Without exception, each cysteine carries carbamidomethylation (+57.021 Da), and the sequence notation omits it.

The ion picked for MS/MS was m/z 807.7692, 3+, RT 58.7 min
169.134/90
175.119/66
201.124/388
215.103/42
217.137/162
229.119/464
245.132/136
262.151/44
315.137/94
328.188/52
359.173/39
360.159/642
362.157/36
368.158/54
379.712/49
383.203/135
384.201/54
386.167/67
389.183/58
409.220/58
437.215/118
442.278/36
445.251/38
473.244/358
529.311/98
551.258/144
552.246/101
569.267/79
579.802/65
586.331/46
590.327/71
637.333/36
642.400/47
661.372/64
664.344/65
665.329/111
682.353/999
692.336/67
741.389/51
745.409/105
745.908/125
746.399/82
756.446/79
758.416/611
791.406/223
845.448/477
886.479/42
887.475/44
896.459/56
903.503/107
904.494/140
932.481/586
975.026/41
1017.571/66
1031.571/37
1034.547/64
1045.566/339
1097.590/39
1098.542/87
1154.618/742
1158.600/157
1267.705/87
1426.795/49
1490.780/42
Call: IMN[Deamidated]TQLTKPVLM[Oxidation]MFNISGPIR
Est. probability: 60%
Other possibilities: IMNTQLTKPVLM[Oxidation]MFNISGPIR with an M+1 precursor, 35%
The 1 Da shift has two readings: isotope or deamidation.
Neutral mass: 2420.286 Da
Assigned peaks (first sequence):
175.119 y1
217.137 a2
245.132 b2
360.159 b3
442.278 y4
529.311 y5
642.400 y6
745.908 y13++
756.446 y7
886.479 y8-NH3
887.475 y8-NH3 iso1
903.503 y8
1031.571 y18++
1034.547 y9
1154.618 y20++
1426.795 y13-CH4SO
1490.780 y13

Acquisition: Digestion enzyme: trypsin. Instrument used: Q Exactive.